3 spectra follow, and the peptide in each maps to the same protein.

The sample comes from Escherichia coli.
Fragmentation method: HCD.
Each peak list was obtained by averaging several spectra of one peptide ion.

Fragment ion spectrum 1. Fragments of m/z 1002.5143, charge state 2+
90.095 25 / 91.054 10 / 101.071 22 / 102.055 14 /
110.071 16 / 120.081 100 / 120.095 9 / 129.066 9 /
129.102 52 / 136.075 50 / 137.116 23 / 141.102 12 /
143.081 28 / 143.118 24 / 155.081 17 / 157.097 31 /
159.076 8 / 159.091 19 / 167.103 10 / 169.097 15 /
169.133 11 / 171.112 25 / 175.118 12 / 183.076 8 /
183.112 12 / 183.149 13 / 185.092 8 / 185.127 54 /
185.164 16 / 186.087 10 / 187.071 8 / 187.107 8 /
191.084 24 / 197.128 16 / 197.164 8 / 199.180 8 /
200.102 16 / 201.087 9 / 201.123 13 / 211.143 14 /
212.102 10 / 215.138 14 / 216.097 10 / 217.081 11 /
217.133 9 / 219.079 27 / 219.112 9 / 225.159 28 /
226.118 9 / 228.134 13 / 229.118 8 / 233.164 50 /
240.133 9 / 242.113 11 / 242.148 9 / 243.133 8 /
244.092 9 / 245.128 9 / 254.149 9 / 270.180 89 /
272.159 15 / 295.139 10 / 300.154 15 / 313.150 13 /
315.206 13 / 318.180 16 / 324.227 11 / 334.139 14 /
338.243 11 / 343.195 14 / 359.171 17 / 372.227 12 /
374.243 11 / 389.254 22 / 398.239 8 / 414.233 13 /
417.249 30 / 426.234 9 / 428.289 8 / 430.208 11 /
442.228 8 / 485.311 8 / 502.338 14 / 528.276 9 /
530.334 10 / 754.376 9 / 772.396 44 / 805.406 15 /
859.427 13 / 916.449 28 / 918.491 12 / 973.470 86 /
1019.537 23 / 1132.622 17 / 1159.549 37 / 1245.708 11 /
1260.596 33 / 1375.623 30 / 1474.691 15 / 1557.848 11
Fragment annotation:
  185.13 y1 +R[Label:13C(6)15N(4)]
  272.16 y2 +S
  343.20 y3 +A
  414.23 y4 +A
  528.28 y5 +N
  772.40 y7 +PF
  859.43 y8 +S
  916.45 y9 +G
  973.47 y10 +G
  1159.55 y11 +W
  1260.60 y12 +T
  1375.62 y13 +D
  1474.69 y14 +V
  157.10 b2 +GV
  270.18 b3 +L
  417.25 b4 +F
  530.33 b5 +L
  254.15 y2-H2O
  129.10 a2
  389.25 a4
  502.34 a5
  143.08 internal AA
  159.08 internal AS
  185.09 internal SP
  186.09 internal NA
  217.08 internal DT
  217.13 internal PF-CO
  242.11 internal GSP
  245.13 internal PF
  359.17 internal PFN
  374.24 internal LFL
  430.21 internal PFNA
  120.08 imm F
  159.09 imm W
Peptide candidates:
1. GVLFLVDTWGGSPFNAASR[Label:13C(6)15N(4)] (confident, 99%)

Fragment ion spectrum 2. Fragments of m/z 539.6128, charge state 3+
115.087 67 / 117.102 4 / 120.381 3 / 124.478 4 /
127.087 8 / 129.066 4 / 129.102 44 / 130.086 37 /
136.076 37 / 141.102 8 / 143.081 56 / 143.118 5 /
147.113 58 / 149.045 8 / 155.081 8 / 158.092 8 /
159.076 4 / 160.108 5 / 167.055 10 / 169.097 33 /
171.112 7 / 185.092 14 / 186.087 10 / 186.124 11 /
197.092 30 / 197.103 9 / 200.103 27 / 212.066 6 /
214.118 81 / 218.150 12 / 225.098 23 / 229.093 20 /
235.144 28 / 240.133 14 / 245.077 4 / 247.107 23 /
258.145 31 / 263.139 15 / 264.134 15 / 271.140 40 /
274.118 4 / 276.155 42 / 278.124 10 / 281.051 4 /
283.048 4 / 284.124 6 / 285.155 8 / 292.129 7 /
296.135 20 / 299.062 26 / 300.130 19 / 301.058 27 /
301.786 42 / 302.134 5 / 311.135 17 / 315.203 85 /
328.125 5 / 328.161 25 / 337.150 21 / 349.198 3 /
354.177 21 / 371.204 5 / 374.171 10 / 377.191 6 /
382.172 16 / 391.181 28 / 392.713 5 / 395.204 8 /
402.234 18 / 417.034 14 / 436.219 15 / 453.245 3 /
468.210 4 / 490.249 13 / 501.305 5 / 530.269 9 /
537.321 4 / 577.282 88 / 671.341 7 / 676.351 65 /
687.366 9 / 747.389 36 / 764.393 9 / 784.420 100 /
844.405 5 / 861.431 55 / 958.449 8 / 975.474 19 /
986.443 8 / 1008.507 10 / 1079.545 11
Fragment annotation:
  147.11 y1 +K
  276.16 y2 +E
  391.18 y3 +D
  490.25 y4 +V
  577.28 y5 +S
  676.35 y6 +V
  747.39 y7 +A
  861.43 y8 +N
  975.47 y9 +N
  186.09 b2 +QG
  671.34 b13^2
  129.10 y1-H2O
  130.09 y1-NH3
  258.15 y2-H2O
  844.41 y8-NH3
  958.45 y9-NH3
  158.09 a2
  284.12 internal SVD-H2O
  285.16 internal NAV
  300.13 internal NNA
  302.13 internal SVD
  328.16 internal VNN
Peptide candidates:
1. QGKTQVNNAVSVDEK (confident, 99%)

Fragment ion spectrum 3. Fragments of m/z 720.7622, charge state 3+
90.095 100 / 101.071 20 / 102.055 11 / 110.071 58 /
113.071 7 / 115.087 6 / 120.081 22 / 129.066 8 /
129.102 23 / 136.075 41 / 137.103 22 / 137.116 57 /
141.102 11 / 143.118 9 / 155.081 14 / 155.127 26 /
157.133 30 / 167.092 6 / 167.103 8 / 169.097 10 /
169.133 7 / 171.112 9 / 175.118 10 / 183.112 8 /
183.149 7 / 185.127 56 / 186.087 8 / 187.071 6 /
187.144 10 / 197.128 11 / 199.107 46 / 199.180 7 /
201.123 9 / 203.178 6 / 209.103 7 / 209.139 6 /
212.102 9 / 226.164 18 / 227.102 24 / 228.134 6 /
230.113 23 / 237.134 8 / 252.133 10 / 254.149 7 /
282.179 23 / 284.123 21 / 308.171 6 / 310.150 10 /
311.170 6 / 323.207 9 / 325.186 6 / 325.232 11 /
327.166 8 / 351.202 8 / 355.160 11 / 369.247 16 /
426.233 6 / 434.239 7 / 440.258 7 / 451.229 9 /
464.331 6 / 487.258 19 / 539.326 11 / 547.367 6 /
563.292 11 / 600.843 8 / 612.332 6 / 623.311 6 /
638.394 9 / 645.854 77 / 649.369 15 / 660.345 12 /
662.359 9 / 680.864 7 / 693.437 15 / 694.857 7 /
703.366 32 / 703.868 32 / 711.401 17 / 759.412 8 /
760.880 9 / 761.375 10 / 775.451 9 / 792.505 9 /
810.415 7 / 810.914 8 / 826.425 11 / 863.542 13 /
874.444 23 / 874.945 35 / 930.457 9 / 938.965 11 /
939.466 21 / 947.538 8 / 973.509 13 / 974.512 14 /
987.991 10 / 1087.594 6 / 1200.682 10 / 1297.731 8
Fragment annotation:
  155.13 y1 +K[Label:13C(6)15N(2)]
  226.16 y2 +A
  325.23 y3 +V
  440.26 y4 +D
  539.33 y5 +V
  638.39 y6 +V
  775.45 y7 +H
  947.54 y9 +TA
  1200.68 y12 +PGV
  600.84 y12^2
  1297.73 y13 +P
  649.37 y13^2
  464.33 b4
  693.44 b6 +TQ
  792.51 b7 +V
  863.54 b8 +A
  137.12 y1-H2O
  209.14 y2-NH3
  547.37 b5-H2O
  101.07 imm Q
  110.07 imm H
Peptide candidates:
1. K[Label:13C(6)15N(2)]TLLTQVAPPGVTAHVVDVAK[Label:13C(6)15N(2)] (confident, 99%)

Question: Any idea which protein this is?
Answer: PTS system mannose-specific EIIAB component (manX, P69797).

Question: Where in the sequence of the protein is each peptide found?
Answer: GVLFLVDTWGGSPFNAASR (61-79), KTLLTQVAPPGVTAHVVDVAK (205-225), QGKTQVNNAVSVDEK (272-286).

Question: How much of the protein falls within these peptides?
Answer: Covered residues: 55/323 (17%).